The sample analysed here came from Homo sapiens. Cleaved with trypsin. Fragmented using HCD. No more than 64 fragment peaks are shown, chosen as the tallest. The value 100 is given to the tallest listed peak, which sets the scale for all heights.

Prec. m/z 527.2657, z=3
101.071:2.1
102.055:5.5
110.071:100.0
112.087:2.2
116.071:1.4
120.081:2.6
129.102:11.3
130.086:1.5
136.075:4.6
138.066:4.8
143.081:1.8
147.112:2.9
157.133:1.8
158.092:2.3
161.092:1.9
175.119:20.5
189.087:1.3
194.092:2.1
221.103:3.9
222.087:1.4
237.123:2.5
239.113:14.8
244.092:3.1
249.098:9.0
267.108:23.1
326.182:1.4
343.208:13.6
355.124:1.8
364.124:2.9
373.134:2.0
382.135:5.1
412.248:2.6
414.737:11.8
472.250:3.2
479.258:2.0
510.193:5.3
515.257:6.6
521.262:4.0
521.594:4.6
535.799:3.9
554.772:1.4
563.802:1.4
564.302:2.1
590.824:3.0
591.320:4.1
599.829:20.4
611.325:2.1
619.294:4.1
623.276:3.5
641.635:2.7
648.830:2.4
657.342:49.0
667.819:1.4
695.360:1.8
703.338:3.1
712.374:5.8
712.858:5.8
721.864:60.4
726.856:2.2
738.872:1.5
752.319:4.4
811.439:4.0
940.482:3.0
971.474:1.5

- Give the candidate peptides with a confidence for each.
  HEDQLEVTREPAR
Certainty: high

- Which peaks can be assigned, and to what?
  m/z 101.071: Q immonium
m/z 102.055: E immonium
m/z 110.071: H immonium
m/z 112.087: R-17 immonium
m/z 158.092: y1-17
m/z 175.119: y1
m/z 239.113: a2
m/z 244.092: internal-DQ
m/z 249.098: b2-18
m/z 267.108: b2
m/z 326.182: y3-17
m/z 343.208: y3
m/z 355.124: internal-EDQ-18
m/z 364.124: b3-18
m/z 373.134: internal-EDQ
m/z 382.135: b3
m/z 414.737: y7(2+)
m/z 472.250: y4
m/z 479.258: y8(2+)
m/z 510.193: b4
m/z 521.262: prec-18(3+)
m/z 521.594: prec-17(3+)
m/z 535.799: y9(2+)
m/z 554.772: b9(2+)
m/z 590.824: y10-18(2+)
m/z 591.320: y10-17(2+)
m/z 599.829: y10(2+)
m/z 611.325: y5-17
m/z 619.294: b10(2+)
m/z 623.276: b5
m/z 648.830: y11-17(2+)
m/z 657.342: y11(2+)
m/z 667.819: b11(2+)
m/z 703.338: b12(2+)
m/z 712.374: y6-17
m/z 712.858: y12-18(2+)
m/z 721.864: y12(2+)
m/z 752.319: b6
m/z 811.439: y7-17
m/z 940.482: y8-17

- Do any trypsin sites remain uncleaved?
  1 (after R9).

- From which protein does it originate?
  Ankyrin repeat and LEM domain-containing protein 2 (ANKLE2, Q86XL3), residues 810 to 822.

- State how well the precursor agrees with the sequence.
  The calculated m/z equals 527.2656; accordingly, the error equals +0.2 ppm.

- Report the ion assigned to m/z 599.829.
  Identity of m/z 599.829: y10(2+) - the last 10 residues (QLEVTREPAR), charge 2+.